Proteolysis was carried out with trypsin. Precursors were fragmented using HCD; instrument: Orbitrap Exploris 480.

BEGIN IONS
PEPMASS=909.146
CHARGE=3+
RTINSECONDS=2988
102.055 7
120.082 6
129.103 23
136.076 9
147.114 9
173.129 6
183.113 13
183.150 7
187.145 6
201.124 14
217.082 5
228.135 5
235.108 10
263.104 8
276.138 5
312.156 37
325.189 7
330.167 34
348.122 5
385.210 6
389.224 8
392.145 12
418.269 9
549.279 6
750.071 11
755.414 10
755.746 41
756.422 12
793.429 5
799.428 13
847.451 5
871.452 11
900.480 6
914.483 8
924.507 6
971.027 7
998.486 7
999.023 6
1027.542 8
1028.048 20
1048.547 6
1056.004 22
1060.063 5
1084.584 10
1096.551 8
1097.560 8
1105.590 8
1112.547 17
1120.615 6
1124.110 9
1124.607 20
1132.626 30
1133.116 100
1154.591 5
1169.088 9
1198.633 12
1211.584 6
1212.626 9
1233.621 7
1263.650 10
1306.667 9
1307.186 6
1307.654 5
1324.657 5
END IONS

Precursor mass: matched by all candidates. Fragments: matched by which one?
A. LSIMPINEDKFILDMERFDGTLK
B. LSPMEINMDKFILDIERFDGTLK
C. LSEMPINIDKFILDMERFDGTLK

Candidate C.

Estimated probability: 90%
What each peak is: y19^2 at 1133.116; b3-H2O at 312.156; b3 at 330.167; y1-H2O at 129.103; y17^2 at 1028.048; y19-NH3^2 at 1124.607; b2 at 201.124; b2-H2O at 183.113; y20^3 at 799.428; y20^2 at 1198.633; y22^3 at 871.452; internal FD-CO at 235.108; y18^2 at 1084.584; y1 at 147.114; y22^2 at 1306.667; y4 at 418.269; y19-H2O^2 at 1124.110; internal FD at 263.104; y15^2 at 914.483; y9 at 1096.551; y9 13C at 1097.560; immonium E at 102.055; b21^2 at 1233.621; internal PIN at 325.189; y16^2 at 971.027; immonium F at 120.082; y10 at 1211.584; a2 at 173.129; internal SE at 217.082; y11 at 1324.657; y11-NH3 at 1307.654; b19^2 at 1154.591; internal IN at 228.135